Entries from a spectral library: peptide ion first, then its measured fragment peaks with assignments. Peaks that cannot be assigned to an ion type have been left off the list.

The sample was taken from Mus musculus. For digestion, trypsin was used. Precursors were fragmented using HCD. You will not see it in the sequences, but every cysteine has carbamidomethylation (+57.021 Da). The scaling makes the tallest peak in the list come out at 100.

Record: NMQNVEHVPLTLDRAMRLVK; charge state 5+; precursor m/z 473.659
101.071 (8.4) [imm Q]
104.053 (26.7) [imm M]
110.072 (68.6) [imm H]
129.102 (10.6) [y(1)-H2O]
130.086 (6.2) [y(1)-NH3]
147.113 (6.9) [y(1)]
183.149 (28.3) [internal PL-CO]
209.140 (16.0) [internal HV-CO]
211.144 (10.2) [internal PL]
218.096 (20.2) [a(2)]
229.064 (7.6) [b(2)-NH3]
237.134 (11.3) [internal HV]
246.090 (5.0) [b(2)]
249.098 (14.6) [internal EH-H2O]
267.108 (12.2) [internal EH]
312.191 (4.2) [internal PLT]
348.167 (5.5) [internal VEH-H2O]
366.176 (11.8) [internal VEH]
437.276 (15.6) [y(7)²⁺]
471.618 (24.9) [y(12)³⁺]
471.952 (26.2) [y(12)³⁺ iso1]
480.220 (5.2) [internal NVEH]
551.331 (8.7) [y(9)²⁺]
593.343 (10.0) [y(15)³⁺]
601.855 (48.8) [y(10)²⁺]
649.393 (7.1) [y(11)-H2O²⁺]
658.398 (29.0) [y(11)²⁺]
697.917 (9.2) [y(12)-H2O²⁺]
698.414 (14.8) [y(12)-NH3²⁺]
706.923 (100.0) [y(12)²⁺]
756.457 (11.5) [y(13)²⁺]
756.958 (13.6) [y(13)²⁺ iso1]
824.986 (8.3) [y(14)²⁺]
Estimated confidence: almost certain, 99%

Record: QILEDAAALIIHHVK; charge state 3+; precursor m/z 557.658
101.072 (10.7) [a(1)]
102.056 (16.1) [imm E]
110.072 (92.4) [imm H]
115.087 (9.4) [internal AA-CO]
129.103 (90.9) [y(1)-H2O]
130.087 (54.3) [y(1)-NH3]
143.082 (10.5) [internal AA]
147.113 (59.4) [y(1)]
157.134 (14.0) [internal AL-CO]
185.129 (13.7) [internal AL]
187.072 (12.4) [internal DA]
199.180 (18.8) [internal IL-CO]
214.155 (80.4) [a(2)]
215.139 (49.8) [internal LE-CO]
224.140 (40.0) [b(2)-H2O]
227.176 (9.8) [internal IL]
237.135 (35.5) [internal HV]
242.150 (17.6) [b(2)]
243.134 (18.8) [internal LE]
256.165 (10.7) [internal AAL]
258.109 (36.3) [internal DAA]
275.125 (39.4) [internal HH]
329.144 (11.0) [internal DAAA]
337.223 (10.5) [b(3)-H2O]
358.161 (39.6) [internal LED]
374.194 (13.2) [internal HHV]
383.240 (100.0) [y(3)]
388.210 (31.3) [internal IHH]
477.319 (13.5) [internal LIIH]
487.280 (14.2) [internal IHHV]
520.298 (60.1) [y(4)]
581.294 (38.7) [b(5)-H2O]
633.385 (58.9) [y(5)]
652.330 (43.7) [b(6)-H2O]
723.369 (20.0) [b(7)-H2O]
746.468 (78.6) [y(6)]
794.404 (52.1) [b(8)-H2O]
859.551 (40.9) [y(7)]
907.490 (14.9) [b(9)-H2O]
930.581 (16.2) [y(8)]
Estimated confidence: almost certain, 99%

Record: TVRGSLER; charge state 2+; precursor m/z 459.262
102.055 (26.4) [imm E]
112.087 (22.5) [imm R-NH3]
158.093 (19.4) [y(1)-NH3]
173.129 (92.0) [a(2)]
175.119 (100.0) [y(1)]
201.124 (18.7) [b(2)]
240.134 (8.7) [internal GSL-H2O]
258.145 (16.7) [internal GSL]
350.690 (11.3) [y(6)-NH3²⁺]
357.225 (8.6) [b(3)]
450.257 (10.5) [precursor-H2O²⁺]
450.748 (10.9) [precursor-NH3²⁺]
501.277 (10.9) [b(5)]
561.299 (61.5) [y(5)]
586.366 (21.2) [a(6)]
614.363 (26.3) [b(6)]
700.375 (47.9) [y(6)-NH3]
715.410 (32.0) [a(7)]
743.405 (27.2) [b(7)]
799.442 (8.6) [y(7)-NH3]
Estimated confidence: highly likely, 95%